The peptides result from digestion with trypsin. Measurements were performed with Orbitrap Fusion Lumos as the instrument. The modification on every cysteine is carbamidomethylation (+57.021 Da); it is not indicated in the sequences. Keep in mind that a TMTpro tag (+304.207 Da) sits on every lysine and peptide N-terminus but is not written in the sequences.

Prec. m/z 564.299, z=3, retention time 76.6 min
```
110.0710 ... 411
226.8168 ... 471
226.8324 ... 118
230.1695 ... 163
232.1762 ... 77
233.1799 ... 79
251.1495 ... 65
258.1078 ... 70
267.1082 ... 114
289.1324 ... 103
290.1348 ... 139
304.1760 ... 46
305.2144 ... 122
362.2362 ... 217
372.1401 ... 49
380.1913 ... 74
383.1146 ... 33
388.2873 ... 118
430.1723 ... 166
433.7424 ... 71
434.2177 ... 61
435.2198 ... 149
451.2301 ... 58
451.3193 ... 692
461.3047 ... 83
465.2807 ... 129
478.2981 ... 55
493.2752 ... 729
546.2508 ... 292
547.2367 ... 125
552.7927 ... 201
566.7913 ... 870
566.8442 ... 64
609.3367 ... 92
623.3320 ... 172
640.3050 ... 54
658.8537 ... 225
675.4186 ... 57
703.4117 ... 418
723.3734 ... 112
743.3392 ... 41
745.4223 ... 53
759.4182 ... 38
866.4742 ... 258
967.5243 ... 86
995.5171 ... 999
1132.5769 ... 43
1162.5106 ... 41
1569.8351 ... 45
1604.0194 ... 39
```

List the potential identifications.
GMPLYEHIAELN [very strong]

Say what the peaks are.
| m/z | ion |
|---|---|
| 362.2362 | b1 |
| 493.2752 | b2 |
| 703.4117 | b4 |
| 866.4742 | b5 |
| 995.5171 | b6 |
| 1132.5769 | b7 |
| 566.7913 | b7^2 |
| 623.3320 | b8^2 |
| 658.8537 | b9^2 |
| 723.3734 | b10^2 |
| 465.2807 | a2 |
| 675.4186 | a4 |
| 967.5243 | a6 |
| 251.1495 | int(HI) |
| 267.1082 | int(EH) |
| 380.1913 | int(EHI) |
| 430.1723 | int(YEH) |
| 451.2301 | int(EHIA) |
| 640.3050 | int(PLYEH) |
| 110.0710 | immonium H |
| 305.2144 | intact tag |

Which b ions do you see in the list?
b1, b2, b4, b5, b6, b7, b8, b9 and b10.

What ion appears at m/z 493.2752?
mz=493.2752; ion=b2; description=the first 2 residues (GM), charge 1+